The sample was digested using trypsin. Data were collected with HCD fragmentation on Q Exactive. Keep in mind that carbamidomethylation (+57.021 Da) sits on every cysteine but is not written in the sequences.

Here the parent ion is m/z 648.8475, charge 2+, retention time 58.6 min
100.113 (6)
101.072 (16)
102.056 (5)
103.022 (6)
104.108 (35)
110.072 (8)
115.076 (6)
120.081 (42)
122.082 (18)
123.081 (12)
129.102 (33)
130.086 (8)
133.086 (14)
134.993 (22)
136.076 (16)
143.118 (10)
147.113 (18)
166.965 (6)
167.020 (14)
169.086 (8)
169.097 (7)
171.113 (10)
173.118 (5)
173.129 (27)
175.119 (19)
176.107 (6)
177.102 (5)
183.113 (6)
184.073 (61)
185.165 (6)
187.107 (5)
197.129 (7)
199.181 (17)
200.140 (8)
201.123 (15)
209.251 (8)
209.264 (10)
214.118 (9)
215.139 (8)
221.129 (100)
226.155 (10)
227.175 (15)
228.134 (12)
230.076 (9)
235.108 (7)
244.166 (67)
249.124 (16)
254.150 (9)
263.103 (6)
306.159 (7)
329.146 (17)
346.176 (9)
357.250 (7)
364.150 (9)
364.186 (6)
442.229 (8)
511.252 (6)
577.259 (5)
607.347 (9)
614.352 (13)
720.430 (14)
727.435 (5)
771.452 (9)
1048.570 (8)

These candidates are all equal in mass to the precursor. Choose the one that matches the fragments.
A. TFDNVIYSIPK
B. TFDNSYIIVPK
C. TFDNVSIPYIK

Choice A, TFDNVIYSIPK.

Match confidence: 0.99
Interpreted peaks: imm(F) (120.081), y1-H2O (129.102), y1-NH3 (130.086), imm(Y) (136.076), y1 (147.113), a2 (221.129), y2-H2O (226.155), y2 (244.166), b2 (249.124), DNV internal (329.146), IYS-H2O internal (346.176), y3 (357.250), b3 (364.150), IYS internal (364.186), DNVI internal (442.229), b5 (577.259), y5 (607.347), y6 (720.430), y9 (1048.570)